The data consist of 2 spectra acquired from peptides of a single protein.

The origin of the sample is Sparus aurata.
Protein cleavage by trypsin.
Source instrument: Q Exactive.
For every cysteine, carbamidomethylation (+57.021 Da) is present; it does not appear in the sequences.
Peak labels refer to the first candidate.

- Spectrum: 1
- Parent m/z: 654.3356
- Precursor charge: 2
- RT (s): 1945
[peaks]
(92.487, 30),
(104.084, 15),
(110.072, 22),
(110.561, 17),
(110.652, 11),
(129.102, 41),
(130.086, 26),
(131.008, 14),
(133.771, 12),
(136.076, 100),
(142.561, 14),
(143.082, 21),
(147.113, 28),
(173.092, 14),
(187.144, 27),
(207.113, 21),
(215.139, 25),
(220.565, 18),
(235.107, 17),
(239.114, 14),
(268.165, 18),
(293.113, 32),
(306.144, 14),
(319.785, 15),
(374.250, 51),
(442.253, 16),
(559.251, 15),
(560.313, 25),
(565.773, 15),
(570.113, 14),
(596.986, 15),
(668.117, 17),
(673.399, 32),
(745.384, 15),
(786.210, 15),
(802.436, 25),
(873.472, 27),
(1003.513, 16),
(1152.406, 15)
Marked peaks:
  147.113 y1
  374.250 y3
  560.313 y5
  673.399 y6
  802.436 y7
  873.472 y8
  143.082 b2
  306.144 b3
  129.102 y1-H2O
  130.086 y1-NH3
  136.076 imm. Y
Ranking:
1. AAYEAELADARK | almost certain

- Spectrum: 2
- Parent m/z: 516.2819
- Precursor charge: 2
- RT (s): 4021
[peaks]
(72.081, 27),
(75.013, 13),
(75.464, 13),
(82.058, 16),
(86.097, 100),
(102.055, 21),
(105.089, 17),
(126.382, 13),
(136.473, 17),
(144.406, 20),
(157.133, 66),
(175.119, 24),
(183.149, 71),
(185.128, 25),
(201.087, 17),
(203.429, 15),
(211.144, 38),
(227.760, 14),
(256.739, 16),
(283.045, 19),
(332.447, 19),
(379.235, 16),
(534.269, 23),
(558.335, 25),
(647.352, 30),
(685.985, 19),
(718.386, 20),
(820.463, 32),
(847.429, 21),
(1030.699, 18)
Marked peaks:
  175.119 y1
  534.269 y4
  647.352 y5
  718.386 y6
  847.429 y7
  185.128 b2
  157.133 a2
  201.087 int(AE)
  72.081 imm. V
  86.097 imm. L/I
  102.055 imm. E
Ranking:
1. LAEALVEMR | almost certain

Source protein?
Lamin A (LMNA, A0A671W445).

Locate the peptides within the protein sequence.
AAYEAELADARK (72-83), LAEALVEMR (234-242).

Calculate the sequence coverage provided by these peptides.
The coverage comes to 21 of 651 residues, or 3%.